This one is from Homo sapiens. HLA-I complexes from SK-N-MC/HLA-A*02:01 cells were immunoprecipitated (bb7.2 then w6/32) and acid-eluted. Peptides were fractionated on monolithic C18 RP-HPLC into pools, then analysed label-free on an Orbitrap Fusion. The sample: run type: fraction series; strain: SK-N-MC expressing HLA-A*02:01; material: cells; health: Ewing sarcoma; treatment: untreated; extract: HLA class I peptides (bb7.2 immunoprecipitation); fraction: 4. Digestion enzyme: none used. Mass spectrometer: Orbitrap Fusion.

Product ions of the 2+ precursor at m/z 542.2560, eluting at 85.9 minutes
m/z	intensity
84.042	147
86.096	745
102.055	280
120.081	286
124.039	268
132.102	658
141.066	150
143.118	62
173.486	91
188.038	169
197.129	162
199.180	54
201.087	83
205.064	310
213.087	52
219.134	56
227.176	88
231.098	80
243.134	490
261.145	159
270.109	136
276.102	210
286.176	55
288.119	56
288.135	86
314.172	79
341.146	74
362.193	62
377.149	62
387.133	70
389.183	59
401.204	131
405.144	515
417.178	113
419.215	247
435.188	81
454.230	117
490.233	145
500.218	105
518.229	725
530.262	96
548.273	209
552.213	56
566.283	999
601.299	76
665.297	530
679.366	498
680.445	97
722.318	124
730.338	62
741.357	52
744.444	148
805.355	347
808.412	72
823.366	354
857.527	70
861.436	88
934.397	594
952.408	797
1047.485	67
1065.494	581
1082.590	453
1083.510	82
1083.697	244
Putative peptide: GM[Oxidation]AEIFGTEL, very high
Elemental formula: C47H74N10O17S
Theoretical neutral mass: 1082.4954 Da
Error: +1.9 ppm
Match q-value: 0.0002
Observed mass: 1082.497 Da
Residues whose order the peaks leave open: G1-M2
Peak identities: Imm-L/I at 86.10; Imm-E at 102.06; Imm-F at 120.08; y(1) at 132.10; b(2)-CH4SO at 141.07; int. AE at 201.09; b(2) at 205.06; int. TE-H2O at 213.09; int. TE at 231.10; y(2)-H2O at 243.13; y(2) at 261.15; int. GTE-H2O at 270.11; b(3) at 276.10; int. GTE at 288.12; int. AEI at 314.17; b(4)-CH4SO at 341.15; y(3) at 362.19; a(4) at 377.15; b(4)-H2O at 387.13; y(4)-H2O at 401.20; b(4) at 405.14; y(4) at 419.22; int. FGTE at 435.19; b(5)-CH4SO at 454.23; a(5) at 490.23; b(5)-H2O at 500.22; b(5) at 518.23; y(5)-H2O at 548.27; y(5) at 566.28; b(6)-CH4SO at 601.30; b(6) at 665.30; y(6) at 679.37; b(7) at 722.32; b(8)-H2O at 805.36; y(7) at 808.41; b(8) at 823.37; y(8)-H2O at 861.44; b(9)-H2O at 934.40; b(9) at 952.41; p at 1083.51